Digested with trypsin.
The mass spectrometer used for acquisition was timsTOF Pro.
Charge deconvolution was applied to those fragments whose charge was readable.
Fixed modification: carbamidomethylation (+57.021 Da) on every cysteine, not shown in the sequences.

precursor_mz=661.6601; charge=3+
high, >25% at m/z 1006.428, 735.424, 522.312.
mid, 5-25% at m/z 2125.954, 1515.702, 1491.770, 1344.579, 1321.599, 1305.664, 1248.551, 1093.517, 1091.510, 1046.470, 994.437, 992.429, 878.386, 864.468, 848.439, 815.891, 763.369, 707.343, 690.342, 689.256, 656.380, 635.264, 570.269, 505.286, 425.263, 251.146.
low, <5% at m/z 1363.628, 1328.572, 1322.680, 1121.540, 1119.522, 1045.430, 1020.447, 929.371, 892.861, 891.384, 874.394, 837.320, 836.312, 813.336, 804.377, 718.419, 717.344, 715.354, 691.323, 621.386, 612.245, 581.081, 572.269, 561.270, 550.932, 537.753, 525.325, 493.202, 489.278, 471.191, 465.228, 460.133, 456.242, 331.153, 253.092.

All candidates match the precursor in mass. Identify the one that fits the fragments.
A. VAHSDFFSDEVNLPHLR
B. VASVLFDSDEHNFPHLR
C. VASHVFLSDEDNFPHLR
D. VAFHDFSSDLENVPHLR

Which one? D, VAFHDFSSDLENVPHLR. Count of matched b and y ions: 6 for A, 2 for B, 2 for C and 13 for D.

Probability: 0.99
Annotation: 425.26: y3, 522.31: y4, 621.39: y5, 735.42: y6, 864.47: y7, 489.28: y8²⁺, 570.27: b5, 717.34: b6, 804.38: b7, 891.38: b8, 1006.43: b9, 1119.52: b10, 1248.55: b11, 505.29: y4-NH3, 1344.58: b12-H2O, 1091.51: a10, 253.09: internal-HD, 456.24: internal-LENV